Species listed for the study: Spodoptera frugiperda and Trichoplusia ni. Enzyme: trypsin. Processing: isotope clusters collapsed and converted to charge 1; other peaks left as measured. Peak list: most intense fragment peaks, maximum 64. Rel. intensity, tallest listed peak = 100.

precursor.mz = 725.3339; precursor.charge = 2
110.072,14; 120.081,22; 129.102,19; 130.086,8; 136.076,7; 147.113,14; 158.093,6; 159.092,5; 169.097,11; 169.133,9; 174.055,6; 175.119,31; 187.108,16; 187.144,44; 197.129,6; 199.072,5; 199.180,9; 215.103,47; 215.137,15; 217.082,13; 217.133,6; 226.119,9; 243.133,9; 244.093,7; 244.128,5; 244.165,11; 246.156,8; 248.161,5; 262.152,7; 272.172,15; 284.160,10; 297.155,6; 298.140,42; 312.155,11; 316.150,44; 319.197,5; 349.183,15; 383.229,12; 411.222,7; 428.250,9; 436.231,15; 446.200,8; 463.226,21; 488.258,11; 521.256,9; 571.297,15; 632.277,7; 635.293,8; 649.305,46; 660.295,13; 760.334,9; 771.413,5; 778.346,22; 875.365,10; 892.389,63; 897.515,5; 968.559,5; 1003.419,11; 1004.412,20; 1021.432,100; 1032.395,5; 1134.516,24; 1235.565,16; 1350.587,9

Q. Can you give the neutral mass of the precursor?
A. The m/z less the proton mass (1.00728), all multiplied by 2, is 1448.653 Da.

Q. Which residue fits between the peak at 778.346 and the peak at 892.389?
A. They sit 114.043 apart, and that matches asparagine (N) (residue mass 114.043).

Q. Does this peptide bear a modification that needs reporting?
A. No, none.

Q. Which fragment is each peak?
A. 175.119 y1; 262.152 y2; 349.183 y3; 463.226 y4; 649.305 y5; 778.346 y6; 892.389 y7; 1021.432 y8; 1134.516 y9; 1235.565 y10; 1350.587 y11; 215.103 b2; 316.150 b3; 158.093 y1-NH3; 446.200 y4-NH3; 632.277 y5-NH3; 760.334 y6-H2O; 875.365 y7-NH3; 1003.419 y8-H2O; 1004.412 y8-NH3; 298.140 b3-H2O; 411.222 b4-H2O; 187.108 a2; 187.144 int TI-CO; 197.129 int TI-H2O; 199.072 int DT-H2O; 215.137 int TI; 217.082 int DT; 243.133 int IE; 244.093 int EN; 159.092 imm(W)

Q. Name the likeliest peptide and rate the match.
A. VDTIENEWNSSR, probability 99%

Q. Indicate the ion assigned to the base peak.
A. For m/z 1021.432, the assignment is y8: the last 8 residues (ENEWNSSR), charge 1+.

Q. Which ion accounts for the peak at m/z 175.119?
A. Identity of m/z 175.119: y1 - the last residue (R), charge 1+.

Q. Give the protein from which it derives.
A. ATP synthase subunit b (LOC118277946, A0A9R0DGW0, Spodoptera frugiperda), residues 122 to 133 (shared; other genes: 1).

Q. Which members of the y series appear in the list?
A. y1, y2, y3, y4, y5, y6, y7, y8, y9, y10 and y11.